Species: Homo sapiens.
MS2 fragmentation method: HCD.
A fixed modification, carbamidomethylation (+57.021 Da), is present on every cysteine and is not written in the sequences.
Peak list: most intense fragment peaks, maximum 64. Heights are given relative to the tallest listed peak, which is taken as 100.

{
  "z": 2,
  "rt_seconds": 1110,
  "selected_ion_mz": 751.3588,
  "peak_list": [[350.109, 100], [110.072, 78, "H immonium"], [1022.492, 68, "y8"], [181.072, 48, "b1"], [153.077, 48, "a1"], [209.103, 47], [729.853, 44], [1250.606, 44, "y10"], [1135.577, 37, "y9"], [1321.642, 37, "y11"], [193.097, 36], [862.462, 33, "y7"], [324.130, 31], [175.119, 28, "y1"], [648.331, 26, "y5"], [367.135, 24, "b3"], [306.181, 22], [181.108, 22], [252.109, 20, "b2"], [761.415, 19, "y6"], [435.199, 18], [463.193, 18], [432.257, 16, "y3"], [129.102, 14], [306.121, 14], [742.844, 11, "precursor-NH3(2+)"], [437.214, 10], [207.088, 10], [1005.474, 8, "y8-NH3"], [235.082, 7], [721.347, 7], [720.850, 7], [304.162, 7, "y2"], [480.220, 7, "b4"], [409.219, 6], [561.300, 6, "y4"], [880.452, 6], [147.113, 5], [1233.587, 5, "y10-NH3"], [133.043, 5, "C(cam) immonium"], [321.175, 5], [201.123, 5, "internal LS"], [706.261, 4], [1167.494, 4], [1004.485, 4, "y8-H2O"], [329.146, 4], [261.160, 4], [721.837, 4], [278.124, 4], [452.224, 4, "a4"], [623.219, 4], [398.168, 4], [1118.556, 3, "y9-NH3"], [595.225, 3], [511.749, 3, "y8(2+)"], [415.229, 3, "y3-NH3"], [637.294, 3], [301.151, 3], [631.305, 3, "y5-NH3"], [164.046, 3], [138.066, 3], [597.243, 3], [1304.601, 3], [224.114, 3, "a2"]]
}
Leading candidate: [Carbamyl]-HADICTLSEKER
Probability: 0.99
Molecular formula: C60H100N20O23S
Mass error: +2.6 ppm
Precursor neutral mass: 1500.703 Da
Stretches of unproven order: none